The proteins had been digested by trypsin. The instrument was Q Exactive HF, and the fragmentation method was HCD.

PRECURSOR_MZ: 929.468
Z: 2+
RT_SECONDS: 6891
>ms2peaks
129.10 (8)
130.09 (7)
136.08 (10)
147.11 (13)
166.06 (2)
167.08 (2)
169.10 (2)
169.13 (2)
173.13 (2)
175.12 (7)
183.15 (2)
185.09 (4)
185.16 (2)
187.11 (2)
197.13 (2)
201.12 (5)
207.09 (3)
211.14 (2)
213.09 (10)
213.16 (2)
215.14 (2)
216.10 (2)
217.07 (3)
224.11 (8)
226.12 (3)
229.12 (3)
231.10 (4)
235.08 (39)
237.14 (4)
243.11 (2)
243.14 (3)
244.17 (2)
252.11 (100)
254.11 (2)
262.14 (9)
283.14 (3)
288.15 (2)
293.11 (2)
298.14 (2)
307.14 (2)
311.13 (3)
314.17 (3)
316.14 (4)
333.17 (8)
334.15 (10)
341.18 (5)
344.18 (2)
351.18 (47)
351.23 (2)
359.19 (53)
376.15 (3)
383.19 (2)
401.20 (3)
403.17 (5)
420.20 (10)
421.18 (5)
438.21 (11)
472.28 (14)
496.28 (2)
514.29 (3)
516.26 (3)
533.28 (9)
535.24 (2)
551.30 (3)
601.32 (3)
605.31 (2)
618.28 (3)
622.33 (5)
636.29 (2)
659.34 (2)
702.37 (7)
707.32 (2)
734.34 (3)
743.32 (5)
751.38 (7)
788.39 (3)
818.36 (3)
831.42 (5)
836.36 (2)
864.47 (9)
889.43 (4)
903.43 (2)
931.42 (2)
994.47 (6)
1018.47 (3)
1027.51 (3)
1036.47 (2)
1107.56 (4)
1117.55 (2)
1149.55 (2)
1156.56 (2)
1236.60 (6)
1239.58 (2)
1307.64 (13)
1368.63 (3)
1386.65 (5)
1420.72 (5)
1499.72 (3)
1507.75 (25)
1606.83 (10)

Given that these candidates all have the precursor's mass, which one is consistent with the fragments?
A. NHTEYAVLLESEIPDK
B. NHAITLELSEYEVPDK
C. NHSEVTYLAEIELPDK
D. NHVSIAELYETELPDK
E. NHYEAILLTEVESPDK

Candidate D, NHVSIAELYETELPDK.

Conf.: 0.99
Ion assignments: {"y1": 147.11, "y2": 262.14, "y3": 359.19, "y4": 472.28, "y5": 601.32, "y6": 702.37, "y7": 831.42, "y8": 994.47, "y9": 1107.56, "y10": 1236.60, "y11": 1307.64, "y12": 1420.72, "y13": 1507.75, "y14": 1606.83, "b2": 252.11, "b3": 351.18, "b4": 438.21, "b5": 551.30, "b6": 622.33, "b7": 751.38, "b8": 864.47, "b9": 1027.51, "b10": 1156.56, "b12": 1386.65, "y1-H2O": 129.10, "y1-NH3": 130.09, "y3-H2O": 341.18, "b2-NH3": 235.08, "b3-H2O": 333.17, "b3-NH3": 334.15, "b4-H2O": 420.20, "b4-NH3": 421.18, "b5-H2O": 533.28, "b6-NH3": 605.31, "b7-NH3": 734.34, "b12-H2O": 1368.63, "a2": 224.11, "internal VS-H2O": 169.10, "internal SI-CO": 173.13, "internal LP-CO": 183.15, "internal PD-CO": 185.09, "internal VS": 187.11, "internal SI": 201.12, "internal LP": 211.14, "internal PD": 213.09, "internal EL-CO": 215.14, "internal ET": 231.10, "internal HV": 237.14, "internal EL": 243.14, "internal YE": 293.11, "internal IAE": 314.17, "internal TEL": 344.18, "internal SIAE": 401.20, "internal ELYE": 535.24, "imm Y": 136.08}